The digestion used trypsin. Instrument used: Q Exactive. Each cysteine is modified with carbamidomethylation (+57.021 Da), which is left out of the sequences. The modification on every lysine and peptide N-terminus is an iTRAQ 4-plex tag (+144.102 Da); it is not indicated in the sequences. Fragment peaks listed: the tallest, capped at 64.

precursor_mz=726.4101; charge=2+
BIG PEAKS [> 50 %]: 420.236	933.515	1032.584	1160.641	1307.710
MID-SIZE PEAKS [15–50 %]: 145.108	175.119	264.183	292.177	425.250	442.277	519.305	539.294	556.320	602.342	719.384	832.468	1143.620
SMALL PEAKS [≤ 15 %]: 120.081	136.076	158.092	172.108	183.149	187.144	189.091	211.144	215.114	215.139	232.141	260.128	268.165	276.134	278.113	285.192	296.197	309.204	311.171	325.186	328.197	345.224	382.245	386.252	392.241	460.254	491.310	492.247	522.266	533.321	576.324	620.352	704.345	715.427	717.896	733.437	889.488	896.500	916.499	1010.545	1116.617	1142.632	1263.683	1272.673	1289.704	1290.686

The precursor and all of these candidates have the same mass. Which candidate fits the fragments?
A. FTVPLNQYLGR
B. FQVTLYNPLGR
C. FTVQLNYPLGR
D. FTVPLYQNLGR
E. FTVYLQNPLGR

Choose B, FQVTLYNPLGR.

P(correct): 99%
Explained peaks:
immonium F	120.08
immonium Y	136.08
intact tag	145.11
y1-NH3	158.09
y1	175.12
internal PL-CO	183.15
internal TL-CO	187.14
internal PL	211.14
y2-NH3	215.11
internal TL	215.14
y2	232.14
a1	264.18
internal PLG	268.17
internal YN	278.11
b1	292.18
internal NPL	325.19
y3-NH3	328.20
y3	345.22
a2	392.24
b2	420.24
y4-NH3	425.25
y4	442.28
a3	491.31
internal TLYN	492.25
b3	519.31
y5-NH3	539.29
y5	556.32
b4-H2O	602.34
b4	620.35
b5-H2O	715.43
parent-NH3++	717.90
y6	719.38
b5	733.44
y7	832.47
b6	896.50
y8	933.52
b7	1010.55
y9	1032.58
y10-H2O	1142.63
y10-NH3	1143.62
y10	1160.64